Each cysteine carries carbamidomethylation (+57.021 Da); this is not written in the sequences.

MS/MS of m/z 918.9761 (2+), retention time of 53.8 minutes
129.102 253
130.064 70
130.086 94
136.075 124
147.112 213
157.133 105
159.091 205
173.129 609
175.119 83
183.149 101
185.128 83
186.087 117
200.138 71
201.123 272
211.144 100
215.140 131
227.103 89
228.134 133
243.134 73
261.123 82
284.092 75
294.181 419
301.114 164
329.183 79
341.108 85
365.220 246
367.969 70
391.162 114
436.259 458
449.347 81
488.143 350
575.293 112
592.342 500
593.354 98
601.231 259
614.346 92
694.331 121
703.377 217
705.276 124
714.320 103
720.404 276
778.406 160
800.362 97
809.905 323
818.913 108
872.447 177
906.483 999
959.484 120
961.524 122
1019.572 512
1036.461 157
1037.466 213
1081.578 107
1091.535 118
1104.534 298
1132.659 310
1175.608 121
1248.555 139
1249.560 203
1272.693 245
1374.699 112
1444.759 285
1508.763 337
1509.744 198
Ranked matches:
* TVQGDGM[+15.9949]LLWQGVAAFK [0.99]
Elemental formula: C83H129N21O24S | Calculated mass: 1835.9240 Da | Matched intensity: 59% | Bond coverage: 11 of 16 | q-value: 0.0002 | From protein: Shikimate dehydrogenase (NADP(+)) (aroE, B0ME96) | Species: Anaerostipes caccae | Observed mass: 1835.938 Da
Fragment assignments:
129.10  y1-18
130.09  y1-17
147.11  y1
159.09  imm. W
173.13  a2
186.09  QG internal
200.14  VQ-28 internal
201.12  b2
228.13  VQ internal
294.18  y2
301.11  QGD internal
329.18  b3
365.22  y3
436.26  y4
592.34  y6
703.38  y7-17
705.28  b7
720.40  y7
800.36  b8-18
809.91  y15-18^2
818.91  y15^2
906.48  y8
1019.57  y9
1132.66  y10
1444.76  y14-64
1508.76  y14

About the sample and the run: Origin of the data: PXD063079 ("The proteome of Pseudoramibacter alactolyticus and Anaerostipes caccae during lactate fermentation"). The study's record names Anaerostipes caccae and Pseudoramibacter alactolyticus. The sample: material: cells; time: mid-exponential phase. The proteins underwent trypsin digestion. Tandem mass spectra were obtained on Q Exactive by means of HCD fragmentation.